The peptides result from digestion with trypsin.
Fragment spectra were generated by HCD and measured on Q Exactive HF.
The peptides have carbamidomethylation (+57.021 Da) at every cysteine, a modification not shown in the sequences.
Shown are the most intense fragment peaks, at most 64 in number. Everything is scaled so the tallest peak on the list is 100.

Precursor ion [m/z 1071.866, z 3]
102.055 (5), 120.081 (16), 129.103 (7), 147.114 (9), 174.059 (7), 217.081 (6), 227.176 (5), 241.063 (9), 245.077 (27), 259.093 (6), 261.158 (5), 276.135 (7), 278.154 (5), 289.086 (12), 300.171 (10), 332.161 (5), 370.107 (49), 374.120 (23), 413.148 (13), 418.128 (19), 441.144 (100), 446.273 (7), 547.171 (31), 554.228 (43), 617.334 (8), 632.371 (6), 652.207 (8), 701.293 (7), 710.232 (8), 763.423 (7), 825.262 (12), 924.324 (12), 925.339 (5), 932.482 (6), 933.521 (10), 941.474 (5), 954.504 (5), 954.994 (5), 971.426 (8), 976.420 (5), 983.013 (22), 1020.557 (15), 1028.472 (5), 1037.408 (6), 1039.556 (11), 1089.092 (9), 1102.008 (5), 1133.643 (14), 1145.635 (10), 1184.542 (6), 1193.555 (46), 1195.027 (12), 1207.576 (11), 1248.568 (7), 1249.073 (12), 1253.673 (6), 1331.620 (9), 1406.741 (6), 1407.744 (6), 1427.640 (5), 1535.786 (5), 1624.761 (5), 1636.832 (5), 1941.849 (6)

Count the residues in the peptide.
Its length is 29 residues.

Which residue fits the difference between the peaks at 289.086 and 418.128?
Peak-to-peak difference 129.042; matches glutamate (E), residue mass 129.043.

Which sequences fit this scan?
[+42.0106]-MDEEYDVIVLGTGLTECILSGIMSVNGKK (confidence 99%)

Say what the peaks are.
102.055: immonium E
129.103: y1-H2O
147.114: y1
174.059: b1
289.086: b2
374.120: int. DEE
418.128: b3
446.273: y4
547.171: b4
632.371: y6
710.232: b5
763.423: y7
825.262: b6
924.324: b7
933.521: y9
954.504: y18 2+
983.013: y19 2+
1020.557: y10
1037.408: b8
1039.556: y20 2+
1089.092: y21 2+
1133.643: y11
1145.635: y22 2+
1406.741: y13
1407.744: y13 isotope
1535.786: y14
1636.832: y15

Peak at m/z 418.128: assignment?
m/z: 418.128 | Ion: b3 | Description: the first 3 residues (MDE), charge 1+